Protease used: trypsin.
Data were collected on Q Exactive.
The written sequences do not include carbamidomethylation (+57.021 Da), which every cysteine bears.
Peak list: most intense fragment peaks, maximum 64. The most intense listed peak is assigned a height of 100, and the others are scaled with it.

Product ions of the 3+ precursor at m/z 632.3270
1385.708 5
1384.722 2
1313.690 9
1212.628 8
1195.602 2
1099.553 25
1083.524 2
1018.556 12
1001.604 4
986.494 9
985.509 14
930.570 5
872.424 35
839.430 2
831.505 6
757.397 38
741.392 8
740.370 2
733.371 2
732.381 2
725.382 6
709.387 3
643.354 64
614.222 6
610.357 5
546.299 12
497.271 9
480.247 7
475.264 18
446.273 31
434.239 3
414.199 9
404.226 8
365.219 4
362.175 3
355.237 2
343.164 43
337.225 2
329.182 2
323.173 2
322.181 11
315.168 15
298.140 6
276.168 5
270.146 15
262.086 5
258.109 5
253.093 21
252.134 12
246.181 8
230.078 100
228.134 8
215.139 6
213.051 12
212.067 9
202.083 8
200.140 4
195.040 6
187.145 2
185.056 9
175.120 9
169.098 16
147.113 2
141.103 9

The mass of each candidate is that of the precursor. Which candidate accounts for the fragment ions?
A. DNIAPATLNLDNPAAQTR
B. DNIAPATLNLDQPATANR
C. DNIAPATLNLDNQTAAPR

(A)

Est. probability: 0.99
Assigned peaks: y1 at 175.120; y2 at 276.168; y3 at 404.226; y4 at 475.264; y5 at 546.299; y6 at 643.354; y6^2 at 322.181; y7 at 757.397; y8 at 872.424; y9 at 985.509; y10 at 1099.553; y11 at 1212.628; y12 at 1313.690; y13 at 1384.722; y14^2 at 741.392; b2 at 230.078; b3 at 343.164; b4 at 414.199; y7-17 at 740.370; y11-17 at 1195.602; y14-18^2 at 732.381; b2-18 at 212.067; b2-17 at 213.051; a2 at 202.083; a3 at 315.168; AP-28 internal at 141.103; AP internal at 169.098; TL-28 internal at 187.145; NI-28 internal at 200.140; TL internal at 215.139; NI internal at 228.134; PAT-18 internal at 252.134; PAT internal at 270.146; TLN internal at 329.182; PATLN internal at 497.271; PATLNL internal at 610.357